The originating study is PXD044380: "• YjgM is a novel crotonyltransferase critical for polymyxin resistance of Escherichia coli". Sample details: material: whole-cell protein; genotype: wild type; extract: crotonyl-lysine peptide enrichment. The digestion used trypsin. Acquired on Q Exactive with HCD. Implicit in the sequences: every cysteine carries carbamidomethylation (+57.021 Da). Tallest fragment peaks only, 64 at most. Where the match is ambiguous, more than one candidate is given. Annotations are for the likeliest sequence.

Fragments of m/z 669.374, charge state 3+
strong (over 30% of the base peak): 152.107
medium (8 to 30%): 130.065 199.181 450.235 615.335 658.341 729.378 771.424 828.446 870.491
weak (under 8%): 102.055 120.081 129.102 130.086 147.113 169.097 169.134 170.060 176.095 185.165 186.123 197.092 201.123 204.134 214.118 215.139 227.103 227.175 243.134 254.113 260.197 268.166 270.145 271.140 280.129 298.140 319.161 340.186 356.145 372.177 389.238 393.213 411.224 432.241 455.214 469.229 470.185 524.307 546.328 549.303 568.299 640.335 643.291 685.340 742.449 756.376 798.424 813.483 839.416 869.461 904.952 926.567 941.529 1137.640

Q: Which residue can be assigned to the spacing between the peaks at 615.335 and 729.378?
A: Difference 114.043, in line with asparagine (N) (residue mass 114.043).

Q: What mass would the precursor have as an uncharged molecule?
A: (m/z − 1.00728) × 3 = 2005.100 Da.

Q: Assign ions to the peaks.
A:
| m/z | ion |
|---|---|
| 147.113 | y1 |
| 260.197 | y2 |
| 389.238 | y3 |
| 615.335 | y5 |
| 729.378 | y6 |
| 828.446 | y7 |
| 941.529 | y8 |
| 227.175 | b2 |
| 798.424 | b7 |
| 869.461 | b8 |
| 129.102 | y1-H2O |
| 130.086 | y1-NH3 |
| 199.181 | a2 |
| 102.055 | immonium E |

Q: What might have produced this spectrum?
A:
1. LLIEEEAAK[Crotonyl]LVNPEELK [almost certain, 99%]

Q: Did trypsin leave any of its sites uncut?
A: Missed cleavages: none.

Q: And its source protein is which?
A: ATP-dependent protease ATPase subunit HslU (hslU, P0A6H6), residues 224 to 240.

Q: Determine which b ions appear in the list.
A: b2, b7 and b8.